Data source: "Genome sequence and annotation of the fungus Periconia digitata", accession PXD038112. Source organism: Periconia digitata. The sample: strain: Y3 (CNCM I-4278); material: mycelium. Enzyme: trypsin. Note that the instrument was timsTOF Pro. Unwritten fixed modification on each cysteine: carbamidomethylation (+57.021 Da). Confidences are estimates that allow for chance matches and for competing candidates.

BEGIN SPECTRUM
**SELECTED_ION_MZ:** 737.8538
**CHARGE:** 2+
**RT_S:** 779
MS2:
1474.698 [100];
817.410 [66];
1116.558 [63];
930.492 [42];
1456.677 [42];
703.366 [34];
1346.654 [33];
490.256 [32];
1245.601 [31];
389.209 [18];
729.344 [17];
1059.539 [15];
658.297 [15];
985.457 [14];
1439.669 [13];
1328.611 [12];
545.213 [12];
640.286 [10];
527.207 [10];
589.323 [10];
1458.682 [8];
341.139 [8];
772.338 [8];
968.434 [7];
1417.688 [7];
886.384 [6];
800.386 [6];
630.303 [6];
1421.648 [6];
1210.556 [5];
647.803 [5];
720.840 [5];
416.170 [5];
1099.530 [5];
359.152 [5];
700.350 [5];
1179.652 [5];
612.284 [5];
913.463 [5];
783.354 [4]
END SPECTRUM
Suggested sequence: GATEGELNNVTNQK (confidence 99%)
Chemical formula: C59H99N19O25
Theoretical neutral mass: 1473.7059 Da
Backbone bonds with an ion: 12 of 13
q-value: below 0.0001
From protein: Uncharacterized protein (PDIGIT_LOCUS6694, A0A9W4UCF4)
Protein positions: 549-562
Species: Periconia digitata
Order not fixed by the main ion series: N12-Q13
Ion assignments: b4-H2O 341.14; b4 359.15; y3 389.21; b5 416.17; y4 490.26; b6-H2O 527.21; b6 545.21; y5 589.32; a7 630.30; b7-H2O 640.29; b7 658.30; y13-H2O++ 700.35; y6 703.37; precursor-NH3++ 729.34; b8 772.34; y7-NH3 800.39; y7 817.41; b9 886.38; y8-NH3 913.46; y8 930.49; b10-NH3 968.43; b10 985.46; y9 1059.54; y10-NH3 1099.53; y10 1116.56; y11 1245.60; b13 1328.61; y12 1346.65; y13 1417.69; precursor 1474.70